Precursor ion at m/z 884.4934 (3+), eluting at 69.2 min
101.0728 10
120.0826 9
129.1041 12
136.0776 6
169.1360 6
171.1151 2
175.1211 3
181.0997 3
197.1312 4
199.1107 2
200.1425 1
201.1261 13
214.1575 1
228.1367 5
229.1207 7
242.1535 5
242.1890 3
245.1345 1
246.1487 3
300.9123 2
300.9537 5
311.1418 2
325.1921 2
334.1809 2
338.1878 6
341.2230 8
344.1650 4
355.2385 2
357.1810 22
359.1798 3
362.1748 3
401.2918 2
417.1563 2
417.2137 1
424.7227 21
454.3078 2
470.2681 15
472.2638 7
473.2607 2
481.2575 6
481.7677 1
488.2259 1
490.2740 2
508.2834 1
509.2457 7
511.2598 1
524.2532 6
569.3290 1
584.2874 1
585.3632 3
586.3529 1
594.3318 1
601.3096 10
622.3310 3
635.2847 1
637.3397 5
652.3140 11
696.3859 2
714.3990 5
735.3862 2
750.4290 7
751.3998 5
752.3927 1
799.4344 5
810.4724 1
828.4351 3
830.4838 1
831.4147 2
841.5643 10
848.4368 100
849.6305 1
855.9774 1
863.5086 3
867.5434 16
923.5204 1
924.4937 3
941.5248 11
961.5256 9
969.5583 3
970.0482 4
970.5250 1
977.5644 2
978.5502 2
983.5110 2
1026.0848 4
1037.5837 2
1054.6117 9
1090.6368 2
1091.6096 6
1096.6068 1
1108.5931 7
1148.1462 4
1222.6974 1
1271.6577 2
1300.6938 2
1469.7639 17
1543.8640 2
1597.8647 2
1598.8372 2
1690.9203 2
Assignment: DLQLMINLLKPTYFIPVQGEYR - 0.99
PTMs: none
Chemical formula: C124H195N29O33S
Calculated mass: 2650.4193 Da
Precursor error: +14.7 ppm
Share of listed intensity explained: 77%
Backbone bonds with an ion: 17 of 21
Explained peaks:
101.07: Q immonium
120.08: F immonium
136.08: Y immonium
169.14: int(PV-CO)
171.12: int(PT-CO)
175.12: y1
181.10: int(PT-H2O)
197.13: int(PV)
199.11: int(PT)
200.14: int(IN-CO)
201.13: a2
214.16: int(LQ-CO)
228.14: int(IN)
229.12: b2
242.15: int(LQ)
242.19: int(LK)
245.13: int(LM)
311.14: int(YF)
325.19: int(PVQ)
338.19: y2
341.22: int(INL)
344.17: int(PTY-H2O)
355.24: int(LQL)
357.18: b3
359.18: int(MIN)
362.17: int(PTY)
424.72: y7 2+
454.31: int(INLL)
470.27: b4
472.26: y8-H2O 2+
490.27: int(KPTY)
509.25: int(PTYF)
511.26: int(PVQGE)
524.25: y4
584.29: b5-NH3
601.31: b5
622.33: int(PTYFI)
635.28: y5-NH3
652.31: y5
696.39: b6-H2O
714.40: b6
735.39: y12 2+
799.43: y13 2+
828.44: b7
831.41: y7-NH3
848.44: y7
855.98: y14 2+
923.52: b8-H2O
924.49: b8-NH3
941.52: b8
961.53: y8
1026.08: y17 2+
1037.58: b9-NH3
1054.61: b9
1091.61: y18 2+
1108.59: y9
1148.15: y19 2+
1271.66: y10
1469.76: y12
1543.86: b13
1597.86: y13

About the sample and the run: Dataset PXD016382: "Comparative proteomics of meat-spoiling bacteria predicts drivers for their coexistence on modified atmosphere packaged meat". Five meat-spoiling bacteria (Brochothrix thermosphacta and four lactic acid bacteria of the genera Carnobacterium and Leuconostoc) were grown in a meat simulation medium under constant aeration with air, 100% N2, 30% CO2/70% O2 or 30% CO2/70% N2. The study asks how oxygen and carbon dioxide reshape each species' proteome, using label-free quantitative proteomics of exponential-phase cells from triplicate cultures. Sample conditions: material: bacterial cells; medium: meat simulation medium; time: exponential growth phase. Digested with trypsin. Recorded with HCD fragmentation (instrument: Q Exactive HF-X).